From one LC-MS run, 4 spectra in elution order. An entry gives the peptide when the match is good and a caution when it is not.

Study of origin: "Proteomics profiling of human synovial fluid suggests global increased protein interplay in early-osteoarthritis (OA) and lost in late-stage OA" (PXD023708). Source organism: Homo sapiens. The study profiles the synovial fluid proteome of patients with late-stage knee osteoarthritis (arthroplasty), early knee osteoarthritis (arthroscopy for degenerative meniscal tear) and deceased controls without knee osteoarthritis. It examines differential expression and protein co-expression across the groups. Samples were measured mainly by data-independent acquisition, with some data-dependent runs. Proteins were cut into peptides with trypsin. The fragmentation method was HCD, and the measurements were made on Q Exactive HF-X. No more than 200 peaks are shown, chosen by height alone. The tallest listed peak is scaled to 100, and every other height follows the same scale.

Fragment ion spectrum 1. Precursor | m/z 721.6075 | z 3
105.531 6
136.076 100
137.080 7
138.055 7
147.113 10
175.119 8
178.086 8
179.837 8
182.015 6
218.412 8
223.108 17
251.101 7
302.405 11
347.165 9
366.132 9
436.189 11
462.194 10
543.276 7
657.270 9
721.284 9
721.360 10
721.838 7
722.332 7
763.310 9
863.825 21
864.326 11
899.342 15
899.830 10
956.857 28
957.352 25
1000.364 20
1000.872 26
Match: YSDASDC[Carbamidomethyl]H[Carbamidomethyl]GEDSQAFC[Carbamidomethyl]EK (25%)
Precursor neutral mass: 2161.801 Da
Interpreted peaks:
Imm-Y 136.076
Imm-Y isotope 137.080
y1 147.113
a2 223.108
b2 251.101
b3 366.132
y3 436.189
y14 2+ 863.825
y14 2+ isotope 864.326
y15 2+ 899.342
y16 2+ 956.857
y16 2+ isotope 957.352
y17 2+ 1000.364
y17 2+ isotope 1000.872

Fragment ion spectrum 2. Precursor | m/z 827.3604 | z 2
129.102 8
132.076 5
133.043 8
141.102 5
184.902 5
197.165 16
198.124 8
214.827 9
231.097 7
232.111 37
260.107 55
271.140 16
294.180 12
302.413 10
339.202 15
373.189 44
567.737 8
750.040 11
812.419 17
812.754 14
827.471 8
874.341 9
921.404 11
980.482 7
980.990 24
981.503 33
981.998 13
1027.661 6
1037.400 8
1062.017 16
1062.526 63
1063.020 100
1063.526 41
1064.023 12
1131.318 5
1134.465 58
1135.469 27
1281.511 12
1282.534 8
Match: C[Carbamidomethyl]VLFPYGGC[Carbamidomethyl]QGN[Ammonia-loss]GNK (15%) or C[Carbamidomethyl]VLFPYGGC[Carbamidomethyl]QGNGN[Ammonia-loss]K (15%) or C[Carbamidomethyl]VLFPYGGC[Carbamidomethyl]Q[Ammonia-loss]GNGNK (5%)
Same sequence; the site is what is uncertain.
Precursor neutral mass: 1652.706 Da
Interpreted peaks (best match):
y1-H2O 129.102
a1 133.043
a2 232.111
b2 260.107
b3 373.189
y11 2+ 567.737
y9 874.341
y10 1037.400
y11 1134.465
y11 isotope 1135.469
y12 1281.511

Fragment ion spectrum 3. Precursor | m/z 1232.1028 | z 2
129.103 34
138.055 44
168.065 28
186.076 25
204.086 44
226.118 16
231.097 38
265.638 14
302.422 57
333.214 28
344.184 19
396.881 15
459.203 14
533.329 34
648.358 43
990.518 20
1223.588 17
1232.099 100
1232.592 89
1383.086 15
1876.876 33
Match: TEIDKPSQMQVTDVQDN[Deamidated]SISVK (90%)
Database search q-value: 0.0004
Protein match: Fibronectin (FN1, P02751)
Precursor neutral mass: 2462.191 Da
Interpreted peaks:
y1-H2O 129.103
b2 231.097
y3 333.214
b3 344.184
b4 459.203
y5 533.329
y6 648.358
y9 990.518
parent-NH3 2+ 1223.588
parent 2+ 1232.099
parent 2+ isotope 1232.592
y17 1876.876

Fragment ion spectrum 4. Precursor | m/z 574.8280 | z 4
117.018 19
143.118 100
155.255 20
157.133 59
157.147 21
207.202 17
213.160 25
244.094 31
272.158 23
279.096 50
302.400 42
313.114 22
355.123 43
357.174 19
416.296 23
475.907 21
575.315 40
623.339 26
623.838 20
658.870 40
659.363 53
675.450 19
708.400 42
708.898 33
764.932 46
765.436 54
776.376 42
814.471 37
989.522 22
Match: ALQDQLVLVAAK[Carbamidomethyl]LDTEDKLR (40%)
Precursor neutral mass: 2295.283 Da
Interpreted peaks:
a2 157.133
internal LQD 357.174
y3 416.296
y10 2+ 623.339
y10 2+ isotope 623.838
y11 2+ 658.870
y12 2+ 708.400
y12 2+ isotope 708.898
y13 2+ 764.932
y13 2+ isotope 765.436
y14 2+ 814.471
y8 989.522